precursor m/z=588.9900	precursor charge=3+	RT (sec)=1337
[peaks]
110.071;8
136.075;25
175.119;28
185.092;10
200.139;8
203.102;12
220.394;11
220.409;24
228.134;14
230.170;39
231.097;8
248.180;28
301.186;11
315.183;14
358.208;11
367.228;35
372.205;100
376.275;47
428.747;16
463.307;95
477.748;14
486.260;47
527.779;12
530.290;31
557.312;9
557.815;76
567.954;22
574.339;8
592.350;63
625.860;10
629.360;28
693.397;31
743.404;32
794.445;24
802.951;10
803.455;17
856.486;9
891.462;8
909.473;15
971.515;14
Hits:
1. [TMT6plex]-HYVNLDTTESK[TMT6plex], high
Chemical formula: C72[13C]8H127N17[15N]2O25 | Calculated monoisotopic mass: 1763.9460 Da | Bond coverage: 10 of 10 | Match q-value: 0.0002 | From protein: DUF3473 domain-containing protein (DQK91_12425, A0A6P1ZJR9) | Taxon: Oceanidesulfovibrio marinus | Order not shown by the fragments: none
Assigned peaks:
ion	m/z
y1+	376.28
y2+	463.31
y3+	592.35
y4+	693.40
y5+	794.45
y6+	909.47
b1+	367.23
b2+	530.29
b3+	629.36
b3++	315.18
b4+	743.40
b4++	372.21
b5+	856.49
b5++	428.75
b6+	971.52
b6++	486.26
y3-H2O+	574.34
y6-H2O+	891.46
b6-NH3++	477.75
b7-H2O++	527.78
TT-H2O internal	185.09
NL-CO internal	200.14
TT internal	203.10
NL internal	228.13
TE internal	231.10
imm H	110.07
imm Y	136.08
whole tag	230.17

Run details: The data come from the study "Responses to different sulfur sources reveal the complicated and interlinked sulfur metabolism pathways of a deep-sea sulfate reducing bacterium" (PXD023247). The biological material was derived from Oceanidesulfovibrio marinus. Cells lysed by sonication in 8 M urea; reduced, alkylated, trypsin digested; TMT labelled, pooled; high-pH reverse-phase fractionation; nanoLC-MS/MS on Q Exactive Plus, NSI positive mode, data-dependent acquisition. Recorded for this sample: run type: fraction series; strain: CS1; material: cells. The proteins were cleaved with trypsin. The instrument in this experiment was Q Exactive Plus; ions were fragmented by HCD.